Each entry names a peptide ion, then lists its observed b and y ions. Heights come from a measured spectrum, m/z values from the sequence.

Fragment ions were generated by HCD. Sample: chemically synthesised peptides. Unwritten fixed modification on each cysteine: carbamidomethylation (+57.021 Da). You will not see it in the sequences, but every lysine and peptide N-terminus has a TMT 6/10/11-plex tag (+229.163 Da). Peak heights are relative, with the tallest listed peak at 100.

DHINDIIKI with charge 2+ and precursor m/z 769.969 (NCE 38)
345.197   98 "b1"
355.195   3 "b4^2"
412.709   10 "b5^2"
469.251   3 "b6^2"
482.256   82 "b2"
489.360   63 "y2"
595.340   40 "b3"
597.874   5 "y8^2"
602.444   46 "y3"
704.422   47 "b8^2"
709.383   19 "b4"
715.528   47 "y4"
824.410   100 "b5"
830.555   14 "y5"
937.494   31 "b6"
944.598   46 "y6"
1050.578   25 "b7"
1057.682   21 "y7"
1194.741   22 "y8"

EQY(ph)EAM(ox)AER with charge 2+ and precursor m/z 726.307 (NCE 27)
175.119   100 "y1"
304.162   23 "y2"
359.213   51 "b1"
375.199   42 "y3"
487.271   14 "b2"
522.234   9 "y4"
593.271   26 "y5"
722.314   11 "y6"
859.344   40 "b4"
930.381   21 "b5"
965.343   13 "y7"
1077.416   29 "b6"
1093.402   14 "y8"
1148.453   22 "b7"
1277.496   37 "b8"

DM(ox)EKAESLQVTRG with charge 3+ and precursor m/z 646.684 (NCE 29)
345.197   100 "b1"
589.810   100 "b6^2"
633.326   50 "b7^2"
659.388   100 "y10^2"
753.897   50 "b9^2"
760.431   50 "y7"
797.427   50 "y12^2"

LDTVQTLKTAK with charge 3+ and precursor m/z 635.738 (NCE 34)
343.254   40 "b1"
376.276   30 "y1"
447.313   30 "y2"
453.313   40 "y4^2"
458.281   100 "b2"
509.855   30 "y5^2"
548.361   50 "y3"
559.329   30 "b3"
560.379   30 "y6^2"
624.408   50 "y7^2"
658.397   30 "b4"
673.942   20 "y8^2"
679.426   50 "b8^2"
724.466   90 "y9^2"
729.950   20 "b9^2"
765.469   20 "b10^2"
781.980   60 "y10^2"
786.456   20 "b5"
887.504   10 "b6"
905.618   20 "y4"

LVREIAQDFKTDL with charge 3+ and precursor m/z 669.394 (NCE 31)
299.716   6 "b3^2"
343.254   6 "b1"
348.177   3 "y3"
364.237   9 "b4^2"
420.779   3 "b5^2"
456.297   6 "b6^2"
520.327   12 "b7^2"
548.298   3 "y7^2"
577.840   100 "b8^2"
651.374   19 "b9^2"
705.434   12 "y4"
832.464   6 "y12^2"
852.503   37 "y5"
967.530   9 "y6"

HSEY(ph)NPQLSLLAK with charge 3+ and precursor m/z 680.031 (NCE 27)
376.276   52 "y1"
437.302   2 "y6^2"
447.313   73 "y2"
470.692   13 "b5^2"
519.218   12 "b6^2"
549.858   11 "y8^2"
560.397   62 "y3"
583.247   100 "b7^2"
639.789   48 "b8^2"
673.481   19 "y4"
683.306   14 "b9^2"
739.848   3 "b10^2"
760.513   40 "y5"
796.390   4 "b11^2"
826.333   3 "b4"
873.597   18 "y6"
940.376   33 "b5"
1165.488   5 "b7"